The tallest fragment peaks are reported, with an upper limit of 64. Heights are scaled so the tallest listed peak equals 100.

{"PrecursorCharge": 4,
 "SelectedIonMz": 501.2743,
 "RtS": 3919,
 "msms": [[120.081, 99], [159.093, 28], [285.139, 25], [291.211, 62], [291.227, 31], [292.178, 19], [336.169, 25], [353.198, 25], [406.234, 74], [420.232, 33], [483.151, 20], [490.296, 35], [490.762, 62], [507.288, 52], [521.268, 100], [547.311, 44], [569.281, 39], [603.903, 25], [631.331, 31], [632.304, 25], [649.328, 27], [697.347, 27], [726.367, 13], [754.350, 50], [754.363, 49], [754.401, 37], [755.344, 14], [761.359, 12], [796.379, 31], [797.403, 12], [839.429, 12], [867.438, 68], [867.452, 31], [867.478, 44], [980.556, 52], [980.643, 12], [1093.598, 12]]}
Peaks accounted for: 291.21 = y_1; 406.23 = y_2; 521.27 = y_3; 649.33 = y_4; 569.28 = b_4; 285.14 = b_4²⁺; 697.35 = b_6; 754.36 = b_7; 867.44 = b_8; 490.76 = b_9²⁺; 1093.60 = b_10; 547.31 = b_10²⁺; 632.30 = y_4-NH3; 726.37 = a_7; 120.08 = F immonium
Proposed sequence: [iTRAQ4plex]-AHTDAGGIILLFQDDK[iTRAQ4plex] (confidence 50%); or [iTRAQ4plex]-AHTDAGGLILLFQDDK[iTRAQ4plex] (confidence 50%)
The sequence fits with Ile and with Leu.
Observed mass: 2001.068 Da

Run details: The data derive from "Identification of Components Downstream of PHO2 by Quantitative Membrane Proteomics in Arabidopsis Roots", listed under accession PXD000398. Origin (species): Arabidopsis thaliana. The study searched for proteins downstream of the ubiquitin-conjugating enzyme PHO2 in Arabidopsis roots. It used iTRAQ-labelled quantitative membrane proteomics, comparing wild type and the pho2 mutant under two phosphate growth conditions, with SCX-fractionated replicate sets. Experimental condition: material: root; fraction: SCX fraction 48. Protease used: trypsin. Spectrometer: TripleTOF 5600.